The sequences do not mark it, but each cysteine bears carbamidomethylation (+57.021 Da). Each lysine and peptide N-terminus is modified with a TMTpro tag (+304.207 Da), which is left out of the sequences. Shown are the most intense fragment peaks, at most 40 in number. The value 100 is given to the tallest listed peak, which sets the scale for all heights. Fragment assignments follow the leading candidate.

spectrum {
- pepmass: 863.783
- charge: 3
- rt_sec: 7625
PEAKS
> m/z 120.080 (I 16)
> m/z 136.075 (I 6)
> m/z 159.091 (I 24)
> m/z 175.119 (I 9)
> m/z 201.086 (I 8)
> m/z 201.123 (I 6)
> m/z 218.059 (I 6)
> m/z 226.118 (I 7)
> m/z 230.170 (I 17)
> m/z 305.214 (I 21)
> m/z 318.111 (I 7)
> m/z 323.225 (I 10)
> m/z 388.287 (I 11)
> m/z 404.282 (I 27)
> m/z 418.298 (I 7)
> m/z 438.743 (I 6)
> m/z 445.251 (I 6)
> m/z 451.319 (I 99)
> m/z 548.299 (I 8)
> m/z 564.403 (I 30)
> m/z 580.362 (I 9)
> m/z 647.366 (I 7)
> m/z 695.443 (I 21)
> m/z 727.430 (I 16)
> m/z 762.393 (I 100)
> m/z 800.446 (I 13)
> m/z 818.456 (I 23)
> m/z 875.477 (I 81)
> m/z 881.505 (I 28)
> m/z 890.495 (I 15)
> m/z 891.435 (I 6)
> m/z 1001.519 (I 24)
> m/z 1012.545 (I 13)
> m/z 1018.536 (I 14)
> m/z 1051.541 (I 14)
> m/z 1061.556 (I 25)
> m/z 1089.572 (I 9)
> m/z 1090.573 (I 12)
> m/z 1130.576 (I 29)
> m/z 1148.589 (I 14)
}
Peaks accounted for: 159.091: Imm-W | 218.059: internal-GC | 305.214: cleaved tag | 318.111: internal-MGE | 451.319: y1 | 548.299: b2 | 564.403: y2 | 647.366: b3 | 695.443: y3 | 762.393: b4 | 875.477: b5 | 881.505: y5 | 1012.545: y6 | 1061.556: b6 | 1130.576: b7-H2O | 1148.589: b7
ID: ENVDIWSVGCIMGEMIK (confident, 99%)
PTMs: only the fixed ones
Elemental formula: C101[13C]14H187N23[15N]4O33S3
Calculated mass: 2588.3298 Da
Explained intensity: 64%
Bond coverage: 11 of 16
Species: Mus musculus
Neutral mass: 2588.327 Da
Probably mixed in: VPSTEAEALASSLMGLFEK, 3+, precursor 863.48. Ions: 580.362: y2 | 727.430: y3 | 818.456: b5 | 1018.536: b7 | 1089.572: b8

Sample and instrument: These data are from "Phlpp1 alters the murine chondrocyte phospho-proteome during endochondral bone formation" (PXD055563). Organism(s): Mus musculus. Experimental condition: material: chondrocytes; extract: total protein (unenriched); fraction: 10. Proteins were proteolysed with trypsin. Spectra from Orbitrap Fusion Lumos.